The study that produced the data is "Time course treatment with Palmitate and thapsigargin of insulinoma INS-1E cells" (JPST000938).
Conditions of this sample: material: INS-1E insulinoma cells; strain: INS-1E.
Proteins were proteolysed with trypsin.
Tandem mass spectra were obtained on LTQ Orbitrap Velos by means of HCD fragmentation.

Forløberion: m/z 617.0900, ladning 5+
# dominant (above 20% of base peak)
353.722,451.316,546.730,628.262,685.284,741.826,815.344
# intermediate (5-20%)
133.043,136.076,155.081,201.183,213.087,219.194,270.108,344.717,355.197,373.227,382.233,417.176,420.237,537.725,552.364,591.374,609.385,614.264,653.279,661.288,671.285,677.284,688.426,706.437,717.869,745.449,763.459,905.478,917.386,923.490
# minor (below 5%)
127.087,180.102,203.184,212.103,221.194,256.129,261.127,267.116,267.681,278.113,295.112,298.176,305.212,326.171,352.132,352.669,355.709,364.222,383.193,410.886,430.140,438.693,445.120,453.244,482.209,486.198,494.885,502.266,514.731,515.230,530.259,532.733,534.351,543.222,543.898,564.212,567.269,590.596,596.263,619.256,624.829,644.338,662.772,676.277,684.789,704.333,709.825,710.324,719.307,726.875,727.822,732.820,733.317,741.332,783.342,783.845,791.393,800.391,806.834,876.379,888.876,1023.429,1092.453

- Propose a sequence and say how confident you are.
  (+304.21)-DM(+15.99)HGDSEYNIM(+15.99)FGPDIC(+57.02)GPGTK(+304.21)
Reliability: 0.99

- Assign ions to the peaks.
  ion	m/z
GP-CO internal	127.087
C(cam) immonium	133.043
Y immonium	136.076
GP internal	155.081
GPG internal	212.103
PD internal	213.087
PGT internal	256.129
IM(+15.99) internal	261.127
M(+15.99)F-CO internal	267.116
y2-H2O^2	267.681
GPD internal	270.108
YN internal	278.113
M(+15.99)F internal	295.112
cleaved tag	305.212
PDI internal	326.171
y4-H2O^2	344.717
M(+15.99)FG internal	352.132
b3^2	352.669
y4^2	353.722
y5-H2O^2	373.227
y5^2	382.233
GPDI internal	383.193
FGPD internal	417.176
b1	420.237
b5^2	438.693
y1	451.316
y6-H2O^2	453.244
b6^2	482.209
PDIC(+57.02) internal	486.198
y2-H2O	534.351
b7-H2O^2	537.725
PDIC(+57.02)G internal	543.222
b7^2	546.730
y2	552.364
b2	567.269
y3-H2O	591.374
y3	609.385
b8-H2O^2	619.256
y9^2	624.829
b8^2	628.262
y10-H2O^2	644.338
b9-H2O^2	676.277
b9^2	685.284
y4-H2O	688.426
b3	704.333
y4	706.437
y11-H2O^2	717.869
y11^2	726.875
b10-H2O^2	732.820
b10-NH3^2	733.317
b10^2	741.826
y5-H2O	745.449
y5	763.459
y12-H2O^2	791.393
y12^2	800.391
b11-NH3^2	806.834
b11^2	815.344
b5	876.379
b12^2	888.876
y6-H2O	905.478
b13^2	917.386
y6	923.490
b15^2	1023.429
b7	1092.453

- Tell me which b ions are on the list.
  b1, b2, b3, b5, b6, b7, b8, b9, b10, b11, b12, b13 and b15.

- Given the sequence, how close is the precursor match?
  Error -0.1 ppm vs. calculated m/z 617.0901.

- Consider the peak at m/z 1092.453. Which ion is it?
  Ion b7 is the peak at m/z 1092.453: the first 7 residues (DMHGDSE), charge 1+.